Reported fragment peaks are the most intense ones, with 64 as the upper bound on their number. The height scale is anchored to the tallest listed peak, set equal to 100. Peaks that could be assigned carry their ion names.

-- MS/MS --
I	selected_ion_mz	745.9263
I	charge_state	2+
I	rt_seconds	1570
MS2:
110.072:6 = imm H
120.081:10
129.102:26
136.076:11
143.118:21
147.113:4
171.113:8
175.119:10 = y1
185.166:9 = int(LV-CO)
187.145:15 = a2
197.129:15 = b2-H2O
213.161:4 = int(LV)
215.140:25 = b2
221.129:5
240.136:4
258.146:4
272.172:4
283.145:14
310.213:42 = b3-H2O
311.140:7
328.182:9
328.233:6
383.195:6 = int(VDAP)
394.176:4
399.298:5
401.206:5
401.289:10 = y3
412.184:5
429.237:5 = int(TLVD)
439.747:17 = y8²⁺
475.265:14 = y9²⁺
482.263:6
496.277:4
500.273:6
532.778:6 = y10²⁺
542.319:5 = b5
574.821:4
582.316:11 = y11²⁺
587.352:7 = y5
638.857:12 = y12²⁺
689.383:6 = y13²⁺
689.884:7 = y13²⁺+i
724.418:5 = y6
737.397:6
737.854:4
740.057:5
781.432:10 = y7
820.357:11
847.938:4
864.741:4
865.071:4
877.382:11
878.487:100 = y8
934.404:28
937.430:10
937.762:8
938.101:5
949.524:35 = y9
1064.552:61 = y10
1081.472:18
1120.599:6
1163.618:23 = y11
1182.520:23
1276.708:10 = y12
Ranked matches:
1. ITLVDAPGHADLIR (almost certain, 99%)
Modified residues: none
Error: +8.6 ppm
Matched intensity: 60%
Backbone bonds with an ion: 11 of 13
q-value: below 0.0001
Observed mass: 1489.838 Da

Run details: Species in the dataset: Nitratidesulfovibrio vulgaris str. Hildenborough and Methanococcus maripaludis S2. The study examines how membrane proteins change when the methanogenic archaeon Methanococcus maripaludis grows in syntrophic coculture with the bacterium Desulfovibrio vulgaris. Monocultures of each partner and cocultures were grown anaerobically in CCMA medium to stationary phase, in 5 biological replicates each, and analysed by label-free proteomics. Sample conditions: treatment: monoculture; material: whole cells; medium: CCMA medium, anaerobic, 37 °C; time: stationary phase. Digestion protease: trypsin. The measurements used Orbitrap Exploris 480 as the mass spectrometer and HCD for fragmentation.